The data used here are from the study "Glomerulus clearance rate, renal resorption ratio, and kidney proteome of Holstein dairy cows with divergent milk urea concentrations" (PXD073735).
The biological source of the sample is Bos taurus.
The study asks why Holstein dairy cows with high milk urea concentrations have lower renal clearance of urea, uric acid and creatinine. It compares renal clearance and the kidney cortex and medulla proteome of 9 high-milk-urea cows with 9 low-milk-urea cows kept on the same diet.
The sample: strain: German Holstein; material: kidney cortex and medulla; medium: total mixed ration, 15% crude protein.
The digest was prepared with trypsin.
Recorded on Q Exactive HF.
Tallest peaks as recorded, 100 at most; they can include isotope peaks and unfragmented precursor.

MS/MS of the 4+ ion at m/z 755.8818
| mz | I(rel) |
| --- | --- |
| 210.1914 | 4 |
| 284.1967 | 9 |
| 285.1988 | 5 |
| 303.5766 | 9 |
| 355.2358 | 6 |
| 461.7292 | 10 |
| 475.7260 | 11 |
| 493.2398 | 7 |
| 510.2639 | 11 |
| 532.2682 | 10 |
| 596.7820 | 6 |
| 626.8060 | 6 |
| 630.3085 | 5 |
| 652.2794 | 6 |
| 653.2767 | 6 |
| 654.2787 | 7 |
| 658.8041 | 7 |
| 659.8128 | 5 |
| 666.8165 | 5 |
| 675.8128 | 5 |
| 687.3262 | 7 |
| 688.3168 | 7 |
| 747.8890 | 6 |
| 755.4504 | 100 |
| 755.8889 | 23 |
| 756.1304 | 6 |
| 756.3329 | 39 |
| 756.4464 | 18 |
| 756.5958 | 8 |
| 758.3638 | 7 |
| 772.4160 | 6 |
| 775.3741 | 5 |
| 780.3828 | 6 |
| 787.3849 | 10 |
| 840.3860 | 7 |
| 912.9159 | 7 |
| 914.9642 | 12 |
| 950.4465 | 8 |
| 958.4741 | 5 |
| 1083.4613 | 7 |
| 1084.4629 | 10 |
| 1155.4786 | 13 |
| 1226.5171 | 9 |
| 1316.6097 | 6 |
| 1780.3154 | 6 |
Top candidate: ALNDHHVYLEGTLLKPNM(ox)VTAGHAC(pam)TK
Assignment confidence: very likely, 90%
Chemical formula: C131H210N38O40S2
Calculated monoisotopic mass: 3019.5008 Da
Error: -0.9 ppm
Intensity explained: 27%
Bond coverage: 12 of 26
Protein match: Fructose-bisphosphate aldolase B (ALDOB, Q3T0S5)
Position in protein: 216-242
Species: Bos taurus
Measured neutral mass: 3019.498 Da
Peaks accounted for: 475.73 b8++; 493.24 y4; 532.27 b9++; 596.78 b10++; 626.81 y12-CH4SO++; 630.31 y5; 658.80 y12++; 666.82 b12-H2O++; 675.81 b12++; 687.33 y6; 688.32 b6; 758.36 y7; 780.38 b14-NH3++; 787.38 b7; 914.96 y17++; 950.45 b8; 958.47 y9; 1316.61 y12